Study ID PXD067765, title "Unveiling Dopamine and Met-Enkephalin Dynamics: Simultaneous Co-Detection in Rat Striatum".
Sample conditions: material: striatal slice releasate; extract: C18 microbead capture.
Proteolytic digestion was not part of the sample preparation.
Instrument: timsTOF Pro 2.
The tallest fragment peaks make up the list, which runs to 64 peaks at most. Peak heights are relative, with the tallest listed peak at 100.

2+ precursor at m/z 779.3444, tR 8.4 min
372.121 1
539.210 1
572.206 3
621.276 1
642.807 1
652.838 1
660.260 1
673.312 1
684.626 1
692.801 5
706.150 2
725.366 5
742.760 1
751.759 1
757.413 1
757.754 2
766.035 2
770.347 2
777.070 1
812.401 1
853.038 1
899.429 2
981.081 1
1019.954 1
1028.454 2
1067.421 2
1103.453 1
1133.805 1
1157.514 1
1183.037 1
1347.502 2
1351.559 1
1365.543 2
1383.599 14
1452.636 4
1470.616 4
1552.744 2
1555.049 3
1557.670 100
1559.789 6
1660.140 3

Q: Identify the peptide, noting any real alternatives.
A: SSPEEESSPHQRTS (confidence 0.99)

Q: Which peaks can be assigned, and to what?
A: y6 = 725.366, p-18^2 = 770.347, y7 = 812.401, y8 = 899.429, y9 = 1028.454, b10 = 1067.421, y10 = 1157.514, b12 = 1351.559, y12 = 1383.599, b13 = 1452.636, y13 = 1470.616, p = 1557.670

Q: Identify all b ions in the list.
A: b10, b12 and b13.

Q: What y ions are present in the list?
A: y6, y7, y8, y9, y10, y12 and y13.

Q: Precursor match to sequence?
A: Theoretical m/z 779.3424; mass error +2.5 ppm.

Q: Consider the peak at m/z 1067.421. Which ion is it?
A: Assignment for m/z 1067.421: b10, i.e. the first 10 residues (SSPEEESSPH), charge 1+.